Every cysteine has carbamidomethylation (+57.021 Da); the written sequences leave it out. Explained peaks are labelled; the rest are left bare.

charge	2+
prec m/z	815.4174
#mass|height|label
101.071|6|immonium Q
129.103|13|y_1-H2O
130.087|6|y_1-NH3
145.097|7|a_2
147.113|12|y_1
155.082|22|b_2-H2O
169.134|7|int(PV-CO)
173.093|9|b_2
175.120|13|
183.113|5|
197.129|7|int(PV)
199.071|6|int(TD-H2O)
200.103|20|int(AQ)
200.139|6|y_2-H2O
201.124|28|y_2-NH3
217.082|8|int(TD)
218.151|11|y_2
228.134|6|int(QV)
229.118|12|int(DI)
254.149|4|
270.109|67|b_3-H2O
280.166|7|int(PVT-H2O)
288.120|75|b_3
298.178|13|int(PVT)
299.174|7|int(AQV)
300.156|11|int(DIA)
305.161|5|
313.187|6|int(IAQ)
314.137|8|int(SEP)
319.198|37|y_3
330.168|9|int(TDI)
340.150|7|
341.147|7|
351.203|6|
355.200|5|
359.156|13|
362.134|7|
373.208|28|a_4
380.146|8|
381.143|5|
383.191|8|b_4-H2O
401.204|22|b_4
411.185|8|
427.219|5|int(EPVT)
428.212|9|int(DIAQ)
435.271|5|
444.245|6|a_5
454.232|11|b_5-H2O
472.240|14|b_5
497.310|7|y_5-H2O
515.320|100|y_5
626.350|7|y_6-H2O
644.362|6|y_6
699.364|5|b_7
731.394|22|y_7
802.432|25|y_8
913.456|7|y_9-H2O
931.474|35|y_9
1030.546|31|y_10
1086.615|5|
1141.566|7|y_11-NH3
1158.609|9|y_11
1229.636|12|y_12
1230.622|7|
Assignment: ATDIAQVEASEPVTAK - 99%
PTMs: none | Elemental formula: C69H116N18O27 | Explained intensity: 88% | Bond coverage: 13 of 15 | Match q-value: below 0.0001 | Protein: Uncharacterized protein (NCU01283, V5IMD1) | Residues: 798-813 | Organism: Neurospora crassa | Precursor neutral mass: 1628.820 Da | Stretches of unproven order: A1-T2, P12-V13

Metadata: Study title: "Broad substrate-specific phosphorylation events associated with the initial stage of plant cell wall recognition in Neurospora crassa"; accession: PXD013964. Sample from Neurospora crassa. Proteins were proteolysed with trypsin. Instrument of acquisition: Q Exactive.